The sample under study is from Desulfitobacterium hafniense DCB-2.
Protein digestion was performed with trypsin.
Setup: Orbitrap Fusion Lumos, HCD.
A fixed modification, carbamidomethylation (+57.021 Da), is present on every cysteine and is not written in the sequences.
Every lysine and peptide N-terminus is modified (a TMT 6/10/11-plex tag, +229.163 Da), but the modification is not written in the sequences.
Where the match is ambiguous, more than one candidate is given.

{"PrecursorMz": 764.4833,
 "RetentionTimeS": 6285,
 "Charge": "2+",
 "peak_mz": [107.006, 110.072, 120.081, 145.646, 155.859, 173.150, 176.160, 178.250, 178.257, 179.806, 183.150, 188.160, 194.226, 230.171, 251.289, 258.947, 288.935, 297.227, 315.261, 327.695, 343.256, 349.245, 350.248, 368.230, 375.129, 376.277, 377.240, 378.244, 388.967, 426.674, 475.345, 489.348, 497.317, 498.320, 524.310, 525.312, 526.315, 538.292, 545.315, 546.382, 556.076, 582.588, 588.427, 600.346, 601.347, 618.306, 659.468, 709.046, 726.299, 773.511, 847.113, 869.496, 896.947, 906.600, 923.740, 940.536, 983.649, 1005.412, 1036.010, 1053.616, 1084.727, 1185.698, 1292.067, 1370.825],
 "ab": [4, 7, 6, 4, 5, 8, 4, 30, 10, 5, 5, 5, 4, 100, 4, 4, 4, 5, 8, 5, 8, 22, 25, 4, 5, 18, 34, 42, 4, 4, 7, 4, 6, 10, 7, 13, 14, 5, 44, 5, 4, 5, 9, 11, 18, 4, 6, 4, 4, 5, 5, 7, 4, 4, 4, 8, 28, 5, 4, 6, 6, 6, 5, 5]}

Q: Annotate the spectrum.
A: y1 (376.28); y2 (475.35); y3 (588.43); y4 (659.47); y5 (773.51); y7 (983.65); y9 (1185.70); b1 (343.26); b3 (545.32); b6 (869.50); b7 (940.54); b8 (1053.62); a1 (315.26); whole tag (230.17)

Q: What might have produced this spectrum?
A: {"ISDPLNALVK": "firm"}

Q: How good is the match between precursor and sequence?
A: Calc. m/z 764.4792, error +5.4 ppm.

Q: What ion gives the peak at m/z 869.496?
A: Peak m/z 869.496 -> b6: the first 6 residues (ISDPLN), charge 1+.

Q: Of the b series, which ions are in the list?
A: b1, b3, b6, b7 and b8.